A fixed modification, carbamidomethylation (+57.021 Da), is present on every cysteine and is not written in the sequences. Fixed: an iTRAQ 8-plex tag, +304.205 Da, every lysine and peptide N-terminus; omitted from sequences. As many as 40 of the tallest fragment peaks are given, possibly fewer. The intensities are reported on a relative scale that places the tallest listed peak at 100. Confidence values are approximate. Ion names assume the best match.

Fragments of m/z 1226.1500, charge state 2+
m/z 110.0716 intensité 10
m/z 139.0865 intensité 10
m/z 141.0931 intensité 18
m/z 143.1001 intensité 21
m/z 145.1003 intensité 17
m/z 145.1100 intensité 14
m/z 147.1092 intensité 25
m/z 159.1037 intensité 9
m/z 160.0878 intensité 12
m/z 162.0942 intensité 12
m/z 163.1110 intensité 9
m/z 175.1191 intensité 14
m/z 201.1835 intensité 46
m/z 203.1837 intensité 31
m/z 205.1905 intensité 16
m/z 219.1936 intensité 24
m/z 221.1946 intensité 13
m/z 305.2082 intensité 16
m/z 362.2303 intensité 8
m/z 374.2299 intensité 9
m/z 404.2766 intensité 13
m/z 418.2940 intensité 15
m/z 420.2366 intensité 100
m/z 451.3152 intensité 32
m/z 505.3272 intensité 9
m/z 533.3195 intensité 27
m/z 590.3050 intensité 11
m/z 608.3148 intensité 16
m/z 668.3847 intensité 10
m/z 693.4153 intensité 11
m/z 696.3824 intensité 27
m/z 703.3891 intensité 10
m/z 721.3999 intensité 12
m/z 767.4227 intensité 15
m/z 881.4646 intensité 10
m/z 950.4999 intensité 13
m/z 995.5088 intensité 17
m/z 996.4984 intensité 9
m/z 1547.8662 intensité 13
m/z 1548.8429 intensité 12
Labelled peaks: 420.2366 b1; 451.3152 y1; 608.3148 b3; 305.2082 tag ion; 950.4999 b6; 721.3999 b4; 590.3050 b3-H2O; 703.3891 b4-H2O
Best candidate: DTSITQGPSFAYGELEK
Assignment confidence: fairly confident, 90%
Molecular formula: C95[13C]14H171N25[15N]2O36
Precursor error: +2.6 ppm
Intensity explained: 30%
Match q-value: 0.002
Residues whose order the peaks leave open: T2-S3, T5-Q6, G7-E16

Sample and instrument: The sample derives from Homo sapiens. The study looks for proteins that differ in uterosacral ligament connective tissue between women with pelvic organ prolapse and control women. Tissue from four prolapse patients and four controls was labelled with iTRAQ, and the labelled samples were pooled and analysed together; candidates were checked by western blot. Conditions of this sample: material: uterosacral ligament connective tissue. Enzyme: trypsin. The measurements were made on Q Exactive.